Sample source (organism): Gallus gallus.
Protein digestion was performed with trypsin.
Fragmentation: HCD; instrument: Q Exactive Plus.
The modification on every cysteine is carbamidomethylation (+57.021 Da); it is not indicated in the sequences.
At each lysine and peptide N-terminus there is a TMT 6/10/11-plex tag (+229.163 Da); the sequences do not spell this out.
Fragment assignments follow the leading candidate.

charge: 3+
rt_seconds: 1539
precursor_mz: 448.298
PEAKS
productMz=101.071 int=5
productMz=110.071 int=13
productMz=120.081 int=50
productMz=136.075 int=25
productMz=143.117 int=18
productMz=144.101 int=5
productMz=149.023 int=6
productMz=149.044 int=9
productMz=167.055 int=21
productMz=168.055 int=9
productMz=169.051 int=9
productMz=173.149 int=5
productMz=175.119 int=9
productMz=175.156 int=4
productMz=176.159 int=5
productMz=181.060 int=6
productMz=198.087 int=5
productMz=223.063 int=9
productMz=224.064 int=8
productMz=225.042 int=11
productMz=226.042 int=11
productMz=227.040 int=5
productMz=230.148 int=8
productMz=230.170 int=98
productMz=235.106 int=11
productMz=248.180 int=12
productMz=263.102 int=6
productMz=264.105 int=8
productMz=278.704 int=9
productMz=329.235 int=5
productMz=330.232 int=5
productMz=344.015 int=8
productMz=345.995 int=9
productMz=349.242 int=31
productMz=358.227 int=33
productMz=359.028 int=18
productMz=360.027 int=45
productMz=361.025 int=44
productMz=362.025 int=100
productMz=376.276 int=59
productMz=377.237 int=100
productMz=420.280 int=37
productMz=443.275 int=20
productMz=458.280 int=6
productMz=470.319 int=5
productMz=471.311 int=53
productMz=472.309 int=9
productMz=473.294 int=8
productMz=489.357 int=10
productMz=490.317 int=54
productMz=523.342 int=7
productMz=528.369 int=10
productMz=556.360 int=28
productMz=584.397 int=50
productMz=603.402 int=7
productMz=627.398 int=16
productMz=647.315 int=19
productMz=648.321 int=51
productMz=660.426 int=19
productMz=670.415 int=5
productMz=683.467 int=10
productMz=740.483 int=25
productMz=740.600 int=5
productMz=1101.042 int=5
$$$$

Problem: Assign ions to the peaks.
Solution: 376.276 y1; 490.317 y2; 603.402 y3; 660.426 y4; 358.227 b1; 471.311 b2; 584.397 b3; 683.467 b4; 740.483 b5; 472.309 y2-18; 473.294 y2-17; 330.232 a1; 101.071 imm(Q); 230.170 tag ion

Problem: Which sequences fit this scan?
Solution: QLIVGINK (confidence 99%)